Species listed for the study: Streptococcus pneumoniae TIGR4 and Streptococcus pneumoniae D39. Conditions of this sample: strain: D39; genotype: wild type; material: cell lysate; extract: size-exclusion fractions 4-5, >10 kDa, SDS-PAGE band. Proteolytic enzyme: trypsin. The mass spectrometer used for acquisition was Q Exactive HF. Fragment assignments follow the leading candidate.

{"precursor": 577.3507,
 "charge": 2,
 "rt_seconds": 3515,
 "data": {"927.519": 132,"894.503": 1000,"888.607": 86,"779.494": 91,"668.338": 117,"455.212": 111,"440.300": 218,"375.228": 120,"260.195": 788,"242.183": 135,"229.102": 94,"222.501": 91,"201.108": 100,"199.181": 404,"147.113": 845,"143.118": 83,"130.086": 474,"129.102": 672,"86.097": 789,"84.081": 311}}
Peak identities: {"y1 +K": 147.113, "y2 +L": 260.195, "y3 +D": 375.228, "y8": 927.519, "b4": 440.300, "b8": 894.503, "y1-H2O": 129.102, "y1-NH3": 130.086, "a2": 199.181, "int. PLED": 455.212, "immonium K-NH3": 84.081, "immonium L/I": 86.097}
Best candidate: LLGRPLEDLK [firm, 99%]
PTMs: none; Elemental formula: C52H92N14O15; Theoretical neutral mass: 1152.6867 Da; Error: +0.2 ppm; Source protein: Acetate kinase (ackA, Q04IC8); Residues: 192-201; Stretches of unproven order: G3-R4, P5-E7